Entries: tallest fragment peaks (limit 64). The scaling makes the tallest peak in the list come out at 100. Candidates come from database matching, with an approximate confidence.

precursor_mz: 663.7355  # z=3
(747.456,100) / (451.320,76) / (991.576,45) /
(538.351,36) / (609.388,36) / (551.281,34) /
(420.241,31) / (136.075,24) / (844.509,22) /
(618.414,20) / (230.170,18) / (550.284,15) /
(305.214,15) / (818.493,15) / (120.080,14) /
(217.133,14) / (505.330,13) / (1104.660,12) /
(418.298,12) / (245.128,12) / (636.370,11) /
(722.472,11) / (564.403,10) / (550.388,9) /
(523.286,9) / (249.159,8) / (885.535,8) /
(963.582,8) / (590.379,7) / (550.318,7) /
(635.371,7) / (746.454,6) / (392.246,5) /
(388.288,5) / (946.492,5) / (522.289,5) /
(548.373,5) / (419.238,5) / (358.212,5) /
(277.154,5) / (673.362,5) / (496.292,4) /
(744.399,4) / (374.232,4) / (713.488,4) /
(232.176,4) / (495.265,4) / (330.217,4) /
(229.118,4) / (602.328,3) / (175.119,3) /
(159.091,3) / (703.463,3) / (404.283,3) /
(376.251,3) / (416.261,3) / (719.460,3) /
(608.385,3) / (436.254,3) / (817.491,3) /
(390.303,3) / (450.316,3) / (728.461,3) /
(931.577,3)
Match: [TMTpro]-SLLEPFIYLASK[TMTpro]
ID confidence: almost certain
PTMs: a TMTpro tag on the N-terminus and a TMTpro tag on K12 | Elemental formula: C83[13C]14H155N15[15N]4O24 | Precursor error: +0.2 ppm | Share of listed intensity explained: 62% | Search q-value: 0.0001 | From protein: NF-kappa-B inhibitor-interacting Ras-like protein 2 (Nkiras2, Q9CR56) | Protein positions: 156-167 | Species: Mus musculus | Observed mass: 1988.185 Da
Peak annotations: 747.46 b4, 451.32 y1, 991.58 b6, 538.35 y2, 609.39 y3, 136.08 imm Y, 844.51 b5, 618.41 b3, 305.21 intact tag, 120.08 imm F, 217.13 internal-PF-CO, 505.33 b2, 1104.66 b7, 245.13 internal-PF, 722.47 y4, 249.16 internal-IY-CO, 885.54 y5, 963.58 a6, 392.25 b1, 358.21 internal-PFI, 277.15 internal-IY, 719.46 a4

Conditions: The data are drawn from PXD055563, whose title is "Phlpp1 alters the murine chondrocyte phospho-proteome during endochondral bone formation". Sample source (organism): Mus musculus. The study asks whether the phosphatases Phlpp1 and Phlpp2 regulate endochondral ossification and how their loss changes chondrocyte signaling. Chondrocytes from wild type, Phlpp1-/-, Phlpp2-/- and Phlpp1/2 double knockout mice were profiled by TMTpro-multiplexed total and phospho-proteomics, alongside transcriptomics. The sample: material: chondrocytes; extract: total protein (unenriched); fraction: 04. The peptides result from digestion with trypsin. Instrument: Orbitrap Fusion Lumos.